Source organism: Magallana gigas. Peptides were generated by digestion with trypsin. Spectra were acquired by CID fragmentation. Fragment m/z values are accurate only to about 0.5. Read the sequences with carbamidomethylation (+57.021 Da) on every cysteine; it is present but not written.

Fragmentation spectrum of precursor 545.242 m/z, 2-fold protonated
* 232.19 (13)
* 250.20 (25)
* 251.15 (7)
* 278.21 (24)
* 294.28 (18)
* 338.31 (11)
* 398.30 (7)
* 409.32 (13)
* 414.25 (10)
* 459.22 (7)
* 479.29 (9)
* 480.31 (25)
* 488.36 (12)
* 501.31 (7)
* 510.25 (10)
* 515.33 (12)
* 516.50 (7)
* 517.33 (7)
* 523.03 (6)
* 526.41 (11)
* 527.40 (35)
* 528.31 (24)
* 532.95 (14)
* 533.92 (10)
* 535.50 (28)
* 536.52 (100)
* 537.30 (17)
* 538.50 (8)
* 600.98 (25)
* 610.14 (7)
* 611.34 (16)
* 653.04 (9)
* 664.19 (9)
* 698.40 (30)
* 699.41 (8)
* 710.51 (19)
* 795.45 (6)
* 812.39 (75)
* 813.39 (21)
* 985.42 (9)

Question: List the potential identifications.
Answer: NYNSMAAYR (firm)

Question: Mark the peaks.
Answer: a2 (250.20) | b2 (278.21) | y2 (338.31) | y3 (409.32) | b4 (479.29) | y4 (480.31) | y8^2 (488.36) | parent-H2O^2 (536.52) | y5 (611.34) | y6 (698.40) | y6 13C (699.41) | y7-NH3 (795.45) | y7 (812.39) | y7 13C (813.39)

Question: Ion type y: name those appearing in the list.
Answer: y2, y3, y4, y5, y6, y7 and y8.

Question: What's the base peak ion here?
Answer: Ion parent-H2O^2 is the peak at m/z 536.52: the whole peptide after loss of water.